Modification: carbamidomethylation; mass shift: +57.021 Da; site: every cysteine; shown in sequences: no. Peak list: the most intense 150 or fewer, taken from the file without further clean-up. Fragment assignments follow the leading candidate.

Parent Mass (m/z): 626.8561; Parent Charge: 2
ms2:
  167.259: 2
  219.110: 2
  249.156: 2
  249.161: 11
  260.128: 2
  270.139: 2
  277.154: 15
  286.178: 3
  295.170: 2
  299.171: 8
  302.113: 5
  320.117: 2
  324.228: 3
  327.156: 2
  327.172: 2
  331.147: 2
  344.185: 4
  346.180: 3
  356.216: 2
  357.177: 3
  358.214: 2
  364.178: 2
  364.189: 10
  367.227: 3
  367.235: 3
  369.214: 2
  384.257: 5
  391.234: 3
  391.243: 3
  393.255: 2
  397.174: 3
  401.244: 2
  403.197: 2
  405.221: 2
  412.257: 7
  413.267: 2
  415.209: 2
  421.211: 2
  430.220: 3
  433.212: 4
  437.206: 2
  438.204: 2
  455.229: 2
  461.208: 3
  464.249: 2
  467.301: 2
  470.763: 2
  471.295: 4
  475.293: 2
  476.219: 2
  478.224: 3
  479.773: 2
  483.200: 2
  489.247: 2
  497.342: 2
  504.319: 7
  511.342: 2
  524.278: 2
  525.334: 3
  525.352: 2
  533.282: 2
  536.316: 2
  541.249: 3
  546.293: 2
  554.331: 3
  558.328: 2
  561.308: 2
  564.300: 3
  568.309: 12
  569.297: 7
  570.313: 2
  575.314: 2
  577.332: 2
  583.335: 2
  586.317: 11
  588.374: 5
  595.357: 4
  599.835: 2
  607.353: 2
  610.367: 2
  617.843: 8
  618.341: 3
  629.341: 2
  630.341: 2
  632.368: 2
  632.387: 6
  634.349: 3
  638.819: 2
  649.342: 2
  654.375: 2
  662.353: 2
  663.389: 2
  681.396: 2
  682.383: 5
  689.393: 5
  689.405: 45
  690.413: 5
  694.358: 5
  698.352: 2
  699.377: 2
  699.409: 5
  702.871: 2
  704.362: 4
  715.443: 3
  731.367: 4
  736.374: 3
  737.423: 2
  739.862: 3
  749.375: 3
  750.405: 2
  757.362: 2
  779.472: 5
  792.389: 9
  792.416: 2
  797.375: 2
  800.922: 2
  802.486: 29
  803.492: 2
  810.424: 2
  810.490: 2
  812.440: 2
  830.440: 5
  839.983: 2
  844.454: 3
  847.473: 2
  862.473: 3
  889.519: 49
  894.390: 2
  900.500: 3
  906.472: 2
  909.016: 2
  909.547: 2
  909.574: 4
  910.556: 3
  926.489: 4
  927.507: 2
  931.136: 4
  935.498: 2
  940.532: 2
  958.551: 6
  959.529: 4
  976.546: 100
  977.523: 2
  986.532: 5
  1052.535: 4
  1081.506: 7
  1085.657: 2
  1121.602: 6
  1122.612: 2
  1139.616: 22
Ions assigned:
391.234,y3 +IMK
504.319,y4 +L
632.387,y5 +Q
689.405,y6 +G
802.486,y7 +I
889.519,y8 +S
976.546,y9 +S
1139.616,y10 +Y
570.313,y10^2
277.154,b2 +IY
364.189,b3 +S
564.300,b5 +SI
749.375,b7 +GQ
862.473,b8 +L
958.551,y9-H2O
959.529,y9-NH3
479.773,y9-H2O^2
1121.602,y10-H2O
561.308,y10-H2O^2
346.180,b3-H2O
433.212,b4-H2O
546.293,b5-H2O
731.367,b7-H2O
844.454,b8-H2O
249.161,a2
617.843,parent-H2O^2
299.171,internal-IGQ
358.214,internal-LIM
412.257,internal-IGQL
618.341,parent-H2O^2 13C
690.413,y6 13C
803.492,y7 13C
1122.612,y10-H2O 13C
Match: IYSSIGQLIMK (prob. 99%)
Molecular formula: C57H97N13O16S
Monoisotopic mass: 1251.6897 Da
Precursor error: +6.3 ppm
Bond coverage: 8 of 10
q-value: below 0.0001
Residues the ladder does not order: I9-K11

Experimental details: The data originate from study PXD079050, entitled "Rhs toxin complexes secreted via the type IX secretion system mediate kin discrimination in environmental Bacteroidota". Sample origin: Chryseobacterium nematophagum. Recorded for this sample: material: culture supernatant (secreted proteins); genotype: wild type; time: overnight culture; extract: TCA precipitation. For digestion, trypsin was used. The data come from timsTOF HT.